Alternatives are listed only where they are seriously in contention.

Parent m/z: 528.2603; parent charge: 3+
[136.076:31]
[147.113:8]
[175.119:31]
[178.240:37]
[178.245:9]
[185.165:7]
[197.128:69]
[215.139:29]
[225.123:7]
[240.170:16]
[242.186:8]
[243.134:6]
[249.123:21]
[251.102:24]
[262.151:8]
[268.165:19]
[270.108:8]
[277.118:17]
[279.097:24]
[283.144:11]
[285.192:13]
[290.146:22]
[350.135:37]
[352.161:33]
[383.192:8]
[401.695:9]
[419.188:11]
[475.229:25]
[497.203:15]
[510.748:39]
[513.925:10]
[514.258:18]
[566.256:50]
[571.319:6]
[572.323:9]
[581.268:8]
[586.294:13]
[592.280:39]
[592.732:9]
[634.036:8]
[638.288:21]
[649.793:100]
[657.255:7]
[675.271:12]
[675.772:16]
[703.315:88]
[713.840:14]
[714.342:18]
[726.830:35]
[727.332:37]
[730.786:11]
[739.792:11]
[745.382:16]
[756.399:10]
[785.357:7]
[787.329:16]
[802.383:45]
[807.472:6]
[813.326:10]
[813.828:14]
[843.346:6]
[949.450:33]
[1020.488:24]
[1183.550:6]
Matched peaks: y1 +R at 175.119 | y2 +D at 290.146 | y3 +E at 419.188 | y4 +F at 566.256 | y5 +H at 703.315 | y5^2+ at 352.161 | y6 +V at 802.383 | y6^2+ at 401.695 | y7 +F at 949.450 | y7^2+ at 475.229 | y8 +A at 1020.488 | y8^2+ at 510.748 | y9 +Y at 1183.550 | y9^2+ at 592.280 | y10^2+ +D at 649.793 | y11^2+ +K at 713.840 | b2 +(carb)-LK at 285.192 | y6-NH3 at 785.357 | b2-NH3 at 268.165 | b3-NH3 at 383.192 | internal-FE-CO at 249.123 | internal-DY-CO at 251.102 | internal-FE at 277.118 | internal-DY at 279.097 | internal-DYA at 350.135 | internal-DYAF at 497.203 | Imm-Y at 136.076 | y11^2+ iso1 at 714.342
Proposed peptide: (carb)-LKDYAFVHFEDR
Estimated confidence: 60%
Close rivals: LK(carb)DYAFVHFEDR - 30%
Protein: Heterogeneous nuclear ribonucleoprotein R (HNRNPR, O43390)
Location: 373-384
Neutral mass: 1581.759 Da

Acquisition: Sampled organism(s): Homo sapiens. The sample: material: post mortem brain cortex. Cleavage enzyme: trypsin. For these measurements the instrument was Orbitrap Fusion Lumos and fragmentation was done by HCD.